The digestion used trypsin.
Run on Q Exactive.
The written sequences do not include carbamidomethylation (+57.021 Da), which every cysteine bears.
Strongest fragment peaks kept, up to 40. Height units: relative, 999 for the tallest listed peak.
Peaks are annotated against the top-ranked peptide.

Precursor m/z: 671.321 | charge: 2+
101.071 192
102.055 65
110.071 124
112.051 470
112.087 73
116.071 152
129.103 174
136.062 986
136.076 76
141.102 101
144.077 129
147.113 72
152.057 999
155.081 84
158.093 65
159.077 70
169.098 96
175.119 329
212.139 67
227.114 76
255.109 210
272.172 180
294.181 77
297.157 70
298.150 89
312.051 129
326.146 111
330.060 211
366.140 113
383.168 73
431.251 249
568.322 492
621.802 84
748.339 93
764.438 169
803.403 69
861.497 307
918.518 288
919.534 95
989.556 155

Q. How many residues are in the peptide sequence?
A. Its length is 13 residues.

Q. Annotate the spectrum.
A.
m/z 101.07: Q immonium
m/z 112.09: R-17 immonium
m/z 158.09: y1-17
m/z 175.12: y1
m/z 255.11: b3-98
m/z 272.17: y2
m/z 294.18: int. PPV
m/z 297.16: int. PQA
m/z 326.15: b4-98
m/z 383.17: b5-98
m/z 431.25: y8^2+
m/z 568.32: y5
m/z 764.44: y7
m/z 861.50: y8
m/z 918.52: y9
m/z 989.56: y10

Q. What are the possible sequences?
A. GS(ph)QAGPPVPQAPR
Assignment confidence: 99%
Alternative assignments: -

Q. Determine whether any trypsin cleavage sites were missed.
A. No missed sites.

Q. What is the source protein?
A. Peroxin 8 (pex8, Q7RY73), residues 129 to 141.

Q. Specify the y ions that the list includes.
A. y1, y2, y5, y7, y8, y9 and y10.

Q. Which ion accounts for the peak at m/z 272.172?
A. You are looking at y2 at m/z 272.172, which corresponds to the last 2 residues (PR), charge 1+.